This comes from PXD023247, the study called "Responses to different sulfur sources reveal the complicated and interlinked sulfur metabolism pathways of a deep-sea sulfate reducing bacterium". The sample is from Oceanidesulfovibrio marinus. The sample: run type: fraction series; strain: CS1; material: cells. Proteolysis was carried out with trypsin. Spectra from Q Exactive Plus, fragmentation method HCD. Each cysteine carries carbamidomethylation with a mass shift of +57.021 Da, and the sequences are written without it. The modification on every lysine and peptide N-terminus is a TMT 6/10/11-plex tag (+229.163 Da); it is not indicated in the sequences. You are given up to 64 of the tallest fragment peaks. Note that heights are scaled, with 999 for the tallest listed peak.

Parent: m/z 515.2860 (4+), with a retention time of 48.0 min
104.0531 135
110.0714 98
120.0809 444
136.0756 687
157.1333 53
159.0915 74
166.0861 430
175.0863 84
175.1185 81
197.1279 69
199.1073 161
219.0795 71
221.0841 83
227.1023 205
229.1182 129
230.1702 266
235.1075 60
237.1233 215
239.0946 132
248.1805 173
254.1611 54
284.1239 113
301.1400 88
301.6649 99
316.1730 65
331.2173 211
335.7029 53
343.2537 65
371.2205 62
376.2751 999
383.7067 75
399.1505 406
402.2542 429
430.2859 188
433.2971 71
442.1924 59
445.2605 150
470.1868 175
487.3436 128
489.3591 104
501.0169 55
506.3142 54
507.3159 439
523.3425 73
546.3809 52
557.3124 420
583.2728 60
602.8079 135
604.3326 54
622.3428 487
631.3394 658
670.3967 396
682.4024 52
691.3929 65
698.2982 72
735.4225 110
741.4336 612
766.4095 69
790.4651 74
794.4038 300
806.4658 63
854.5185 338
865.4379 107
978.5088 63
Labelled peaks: 376.2751 (y1) | 507.3159 (y2) | 254.1611 (y2^2) | 622.3428 (y3) | 735.4225 (y4) | 806.4658 (y5) | 978.5088 (y7) | 602.8079 (y9^2) | 331.2173 (b1) | 557.3124 (b3) | 670.3967 (b4) | 741.4336 (b5) | 854.5185 (b6) | 604.3326 (y3-H2O) | 284.1239 (int PEG) | 399.1505 (int PEGD) | 470.1868 (int PEGDA) | 583.2728 (int PEGDAL) | 104.0531 (M immonium) | 230.1702 (tag ion)
Call: TPEIALPEGDALDMK (confidence 0.99)
Chemical formula: C85[13C]8H154N18[15N]2O29S
Precursor error: +1.4 ppm
Share of listed intensity explained: 46%
Backbone bonds with an ion: 11 of 14
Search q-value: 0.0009
Protein: DUF4198 domain-containing protein (DQK91_18590, A0A6P1ZCS2)
Position in protein: 27-41
Cleavage: one end was not made by the enzyme
Order not fixed by the main ion series: P2-E3, P7-E8, G9-D10